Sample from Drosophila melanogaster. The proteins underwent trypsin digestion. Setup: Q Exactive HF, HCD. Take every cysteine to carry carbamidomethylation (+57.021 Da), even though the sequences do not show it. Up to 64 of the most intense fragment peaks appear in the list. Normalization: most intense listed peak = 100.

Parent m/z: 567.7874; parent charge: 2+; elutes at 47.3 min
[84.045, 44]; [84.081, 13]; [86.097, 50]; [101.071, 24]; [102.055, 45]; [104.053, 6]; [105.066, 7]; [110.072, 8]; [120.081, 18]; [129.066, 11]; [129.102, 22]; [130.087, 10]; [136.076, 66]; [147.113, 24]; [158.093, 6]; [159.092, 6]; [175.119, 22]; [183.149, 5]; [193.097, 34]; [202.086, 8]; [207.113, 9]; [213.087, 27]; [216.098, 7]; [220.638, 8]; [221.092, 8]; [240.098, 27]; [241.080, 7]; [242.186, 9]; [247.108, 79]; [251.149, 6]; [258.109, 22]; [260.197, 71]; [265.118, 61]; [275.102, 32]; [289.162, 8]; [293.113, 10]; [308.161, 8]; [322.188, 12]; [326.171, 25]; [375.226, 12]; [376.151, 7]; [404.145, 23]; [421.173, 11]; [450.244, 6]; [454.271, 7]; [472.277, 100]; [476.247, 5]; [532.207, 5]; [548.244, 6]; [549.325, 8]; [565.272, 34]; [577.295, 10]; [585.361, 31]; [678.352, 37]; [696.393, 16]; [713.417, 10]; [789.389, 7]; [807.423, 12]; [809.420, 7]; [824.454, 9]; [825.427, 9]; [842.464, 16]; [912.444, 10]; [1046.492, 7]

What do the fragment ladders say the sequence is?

A precursor at m/z 567.7874 with charge 2+ means a neutral mass of 1133.560 Da.

Stepping through the y ions from the C-terminus, beginning from water plus a proton (19.018):
y1 147.113: +128.095 = K
y2 260.197: +113.084 = L/I
y3 375.226: +115.029 = D
y4 472.277: +97.051 = P
y5 585.361: +113.084 = L/I
y6 713.417: +128.056 = Q
y7 842.464: +129.047 = E
The gap from the last y ion to the whole peptide (MH+) is 292.10, which corresponds to tentatively E + Y, order unknown

Sequence with mass gaps: {292.10}EQLPDLK. Read L as L or I.

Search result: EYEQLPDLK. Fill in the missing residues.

The gap of 292.10 is EY, calculated 292.106.
Its calculated mass is 1133.560 Da, and the precursor gives 1133.560.

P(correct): 99%
Interpreted peaks:
147.113 → y(1)+
260.197 → y(2)+
375.226 → y(3)+
472.277 → y(4)+
585.361 → y(5)+
713.417 → y(6)+
842.464 → y(7)+
293.113 → b(2)+
129.102 → y(1)-H2O+
130.087 → y(1)-NH3+
242.186 → y(2)-H2O+
454.271 → y(4)-H2O+
696.393 → y(6)-NH3+
824.454 → y(7)-H2O+
275.102 → b(2)-H2O+
404.145 → b(3)-H2O+
532.207 → b(4)-H2O+
102.055 → a(1)+
265.118 → a(2)+
213.087 → int. PD
240.098 → int. EQ-H2O
258.109 → int. EQ
326.171 → int. LPD
421.173 → int. YEQ
84.045 → imm. E-H2O
84.081 → imm. K-NH3
86.097 → imm. L/I
101.071 → imm. Q
136.076 → imm. Y